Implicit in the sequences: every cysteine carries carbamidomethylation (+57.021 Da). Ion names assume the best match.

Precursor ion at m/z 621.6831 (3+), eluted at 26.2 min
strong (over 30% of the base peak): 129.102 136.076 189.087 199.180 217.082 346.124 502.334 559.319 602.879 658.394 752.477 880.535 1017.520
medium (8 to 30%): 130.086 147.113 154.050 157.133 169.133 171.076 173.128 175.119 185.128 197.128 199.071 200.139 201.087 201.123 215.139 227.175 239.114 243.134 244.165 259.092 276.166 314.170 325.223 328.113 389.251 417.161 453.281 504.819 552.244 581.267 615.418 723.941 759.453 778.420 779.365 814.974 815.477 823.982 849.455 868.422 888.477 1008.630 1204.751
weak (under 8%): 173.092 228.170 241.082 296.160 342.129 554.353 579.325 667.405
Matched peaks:
  175.12 y1
  276.17 y2
  389.25 y3
  502.33 y4
  615.42 y5
  752.48 y6
  880.54 y7
  1008.63 y8
  504.82 y8 2+
  554.35 y9 2+
  1204.75 y10
  602.88 y10 2+
  667.41 y11 2+
  723.94 y12 2+
  823.98 y14 2+
  217.08 b2
  346.12 b3
  417.16 b4
  658.39 y11-H2O 2+
  814.97 y14-H2O 2+
  199.07 b2-H2O
  328.11 b3-H2O
  189.09 a2
  157.13 internal AL-CO
  169.13 internal PV-CO
  173.09 internal EA-CO
  185.13 internal AL
  197.13 internal PV
  199.18 internal LL-CO
  201.09 internal EA
  215.14 internal LT
  227.18 internal LL
  228.17 internal VK
  241.08 internal EE-H2O
  243.13 internal LE
  259.09 internal EE
  296.16 internal EAL-H2O
  314.17 internal EAL
  325.22 internal PVK
  453.28 internal PVKQ
  815.48 y14-H2O 2+ isotope
Putative peptide: SEEALEPVKQHLLLTR (99%)
Calculated monoisotopic mass: 1862.0262 Da
Explained intensity: 68%
Bonds covered: 14 of 15
From protein: Septum site-determining protein MinD (minD, B6EIV7)
Protein's organism: Aliivibrio salmonicida
Precursor neutral mass: 1862.027 Da
Order not shown by the fragments: S1-E2

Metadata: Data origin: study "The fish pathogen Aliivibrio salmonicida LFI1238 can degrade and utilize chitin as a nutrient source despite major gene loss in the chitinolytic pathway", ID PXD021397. Organism(s): Aliivibrio salmonicida LFI1238. Recorded for this sample: strain: LFI1238; medium: minimal medium with 1% beta-chitin as sole carbon source; time: mid-exponential phase. The digesting enzyme was trypsin. Instrument: Q Exactive (fragmentation by HCD).